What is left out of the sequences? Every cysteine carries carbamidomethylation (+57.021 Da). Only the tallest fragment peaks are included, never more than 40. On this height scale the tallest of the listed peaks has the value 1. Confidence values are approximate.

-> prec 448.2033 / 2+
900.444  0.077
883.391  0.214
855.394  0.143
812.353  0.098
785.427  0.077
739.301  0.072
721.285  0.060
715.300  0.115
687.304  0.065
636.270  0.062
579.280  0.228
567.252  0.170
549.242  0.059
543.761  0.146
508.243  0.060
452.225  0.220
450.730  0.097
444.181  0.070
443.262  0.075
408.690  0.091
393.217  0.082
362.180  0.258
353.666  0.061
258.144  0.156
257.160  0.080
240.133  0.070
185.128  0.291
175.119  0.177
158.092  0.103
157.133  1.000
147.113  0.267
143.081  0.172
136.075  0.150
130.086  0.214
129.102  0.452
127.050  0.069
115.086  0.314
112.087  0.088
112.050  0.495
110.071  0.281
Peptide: GDRDGYGR
Match confidence: 98%
Modified residues: none
Elemental formula: C35H54N14O14
Calculated mass: 894.3944 Da
Precursor mass error: -2.6 ppm
Bonds covered: 4 of 7
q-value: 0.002
Neutral mass: 894.392 Da
Residues the ladder does not order: G1-D2, G5-G7
What each peak is: y_6 2+ (362.180), y_4 (452.225), y_1 (175.119), y_5 (567.252), immonium Y (136.075), y_1-NH3 (158.092), immonium R-NH3 (112.087), b_4 (444.181), y_6-NH3 2+ (353.666), b_7 (721.285), y_5-H2O (549.242)

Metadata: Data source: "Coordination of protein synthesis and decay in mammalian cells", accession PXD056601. Source organism: Mus musculus. Proteins were proteolysed with trypsin. Instrument: Orbitrap Exploris 480, HCD.